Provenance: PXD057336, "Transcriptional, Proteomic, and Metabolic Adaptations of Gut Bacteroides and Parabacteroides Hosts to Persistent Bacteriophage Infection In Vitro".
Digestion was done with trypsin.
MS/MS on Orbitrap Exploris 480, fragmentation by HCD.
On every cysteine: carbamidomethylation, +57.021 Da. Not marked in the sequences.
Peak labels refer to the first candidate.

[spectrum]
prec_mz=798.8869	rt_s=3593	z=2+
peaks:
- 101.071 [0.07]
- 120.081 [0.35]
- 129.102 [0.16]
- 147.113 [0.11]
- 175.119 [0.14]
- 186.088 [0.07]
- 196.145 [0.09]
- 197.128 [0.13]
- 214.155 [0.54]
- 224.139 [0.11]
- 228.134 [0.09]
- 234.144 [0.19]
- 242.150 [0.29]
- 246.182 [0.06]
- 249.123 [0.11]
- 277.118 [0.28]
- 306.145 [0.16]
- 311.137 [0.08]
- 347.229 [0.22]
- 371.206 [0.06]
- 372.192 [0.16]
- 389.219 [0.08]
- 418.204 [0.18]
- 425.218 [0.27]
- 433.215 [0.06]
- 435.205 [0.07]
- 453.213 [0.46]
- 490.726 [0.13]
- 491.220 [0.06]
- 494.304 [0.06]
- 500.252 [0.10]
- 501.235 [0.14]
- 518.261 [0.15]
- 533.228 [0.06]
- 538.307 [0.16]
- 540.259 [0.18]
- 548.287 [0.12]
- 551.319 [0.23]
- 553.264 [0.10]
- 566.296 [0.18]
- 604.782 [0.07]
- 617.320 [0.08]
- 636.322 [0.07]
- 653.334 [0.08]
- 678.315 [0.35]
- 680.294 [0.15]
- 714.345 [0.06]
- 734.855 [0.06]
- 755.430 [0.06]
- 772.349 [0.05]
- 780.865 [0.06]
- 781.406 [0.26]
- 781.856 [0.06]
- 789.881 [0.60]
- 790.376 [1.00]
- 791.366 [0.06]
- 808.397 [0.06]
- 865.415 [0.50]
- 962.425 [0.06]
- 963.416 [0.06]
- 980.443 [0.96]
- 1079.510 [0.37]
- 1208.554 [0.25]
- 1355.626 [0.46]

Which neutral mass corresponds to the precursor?
1595.759 Da, calculated as (m/z − 1.00728) × 2.

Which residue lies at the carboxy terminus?
Arginine, written R.

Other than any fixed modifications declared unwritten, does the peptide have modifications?
No, none to report.

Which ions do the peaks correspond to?
- y1 +R, 175.119
- y3 +NE, 418.204
- y4 +D, 533.228
- y5 +F, 680.294
- y6 +K, 808.397
- y7 +G, 865.415
- y7²⁺, 433.215
- y8 +D, 980.443
- y8²⁺, 490.726
- y9 +V, 1079.510
- y9²⁺, 540.259
- y10 +E, 1208.554
- y10²⁺, 604.782
- y11 +F, 1355.626
- y11²⁺, 678.315
- y12²⁺ +I, 734.855
- b2 +QI, 242.150
- b3 +F, 389.219
- b4 +E, 518.261
- y6-NH3, 791.366
- y8-H2O, 962.425
- y8-NH3, 963.416
- b2-H2O, 224.139
- b3-H2O, 371.206
- b3-NH3, 372.192
- b4-H2O, 500.252
- b4-NH3, 501.235
- b6-H2O, 714.345
- b7-NH3, 772.349
- a1, 101.071
- a2, 214.155
- prec-H2O²⁺, 789.881
- prec-NH3²⁺, 790.376
- internal-FE-CO, 249.123
- internal-FE, 277.118
- imm. F, 120.081

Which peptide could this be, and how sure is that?
* QIFEVDGKFDNER [99%]